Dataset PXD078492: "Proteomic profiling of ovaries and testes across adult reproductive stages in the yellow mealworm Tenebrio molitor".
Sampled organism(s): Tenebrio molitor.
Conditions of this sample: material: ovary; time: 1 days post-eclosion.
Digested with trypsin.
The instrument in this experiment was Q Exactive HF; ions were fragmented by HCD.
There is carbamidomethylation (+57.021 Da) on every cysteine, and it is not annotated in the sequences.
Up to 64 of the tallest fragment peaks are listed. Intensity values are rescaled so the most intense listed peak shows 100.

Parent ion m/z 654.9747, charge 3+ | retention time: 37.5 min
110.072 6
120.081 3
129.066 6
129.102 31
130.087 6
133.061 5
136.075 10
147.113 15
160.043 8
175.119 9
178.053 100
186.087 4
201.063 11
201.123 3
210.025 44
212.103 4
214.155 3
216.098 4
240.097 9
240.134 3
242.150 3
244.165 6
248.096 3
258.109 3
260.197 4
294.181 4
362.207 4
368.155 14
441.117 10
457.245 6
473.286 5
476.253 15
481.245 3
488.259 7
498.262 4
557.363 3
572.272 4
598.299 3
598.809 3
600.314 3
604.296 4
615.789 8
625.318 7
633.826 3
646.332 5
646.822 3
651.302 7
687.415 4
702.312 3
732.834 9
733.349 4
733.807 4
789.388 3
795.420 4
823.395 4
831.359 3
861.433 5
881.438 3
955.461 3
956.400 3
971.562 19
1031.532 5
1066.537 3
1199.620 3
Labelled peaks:
  175.119 y1 +R
  488.259 y4 +GQQ
  625.318 y5 +H
  795.420 y7 +GL
  955.461 y8 +C
  572.272 y10^2 +ST
  615.789 y11^2 +S
  651.302 y12^2 +A
  732.834 y13^2 +Y
  789.388 y14^2 +L
  258.109 b2 +EQ
  733.349 b6
  240.097 b2-H2O
  368.155 b3-H2O
  481.245 b4-H2O
  476.253 internal QLYA
  110.072 Imm-H
  136.075 Imm-Y
Leading candidate: EQQLYASSTCGLHGQQR
Confidence in the match: 99%
Next best: none
Modified residues: only the fixed ones
Formula: C80H127N27O29S
Calculated mass: 1961.9014 Da
Mass error: +0.5 ppm
Cleavages seen: 11 of 16
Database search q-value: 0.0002
Species: Tenebrio molitor
Precursor neutral mass: 1961.902 Da